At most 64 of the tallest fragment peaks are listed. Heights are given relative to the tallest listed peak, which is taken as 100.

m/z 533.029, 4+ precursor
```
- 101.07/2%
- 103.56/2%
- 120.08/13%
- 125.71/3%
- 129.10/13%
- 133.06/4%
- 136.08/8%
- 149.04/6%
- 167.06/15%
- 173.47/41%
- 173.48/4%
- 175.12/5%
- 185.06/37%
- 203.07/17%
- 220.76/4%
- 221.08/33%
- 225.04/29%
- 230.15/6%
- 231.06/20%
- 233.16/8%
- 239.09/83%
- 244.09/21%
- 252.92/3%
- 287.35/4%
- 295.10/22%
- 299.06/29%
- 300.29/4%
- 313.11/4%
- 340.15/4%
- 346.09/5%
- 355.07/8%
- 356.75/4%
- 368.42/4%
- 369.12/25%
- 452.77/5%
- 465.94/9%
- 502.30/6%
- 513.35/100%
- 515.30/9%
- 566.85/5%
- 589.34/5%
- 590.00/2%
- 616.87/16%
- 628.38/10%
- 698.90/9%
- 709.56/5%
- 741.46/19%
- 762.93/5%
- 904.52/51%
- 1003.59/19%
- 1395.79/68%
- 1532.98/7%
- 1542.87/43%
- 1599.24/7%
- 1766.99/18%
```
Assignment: DDDQLFYTKVYIDPLKR
Posterior probability: 0.99
Monoisotopic mass: 2128.0841 Da | Organism: Homo sapiens | Neutral mass: 2128.087 Da
Peak identities: 101.07 Imm-Q, 120.08 Imm-F, 136.08 Imm-Y, 175.12 y1, 203.07 a2, 230.15 internal TK, 231.06 b2, 244.09 internal DQ, 346.09 b3, 452.77 y7^2, 465.94 y11^3, 502.30 y8^2, 513.35 y4, 616.87 y10^2, 628.38 y5, 741.46 y6, 762.93 y12-H2O^2, 904.52 y7, 1003.59 y8, 1395.79 y11, 1542.87 y12, 1766.99 y14-NH3

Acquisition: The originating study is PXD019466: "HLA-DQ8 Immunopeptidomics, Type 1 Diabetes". The sample originates from Homo sapiens. Measurement was carried out with no protease digestion. Data were collected on Orbitrap Fusion.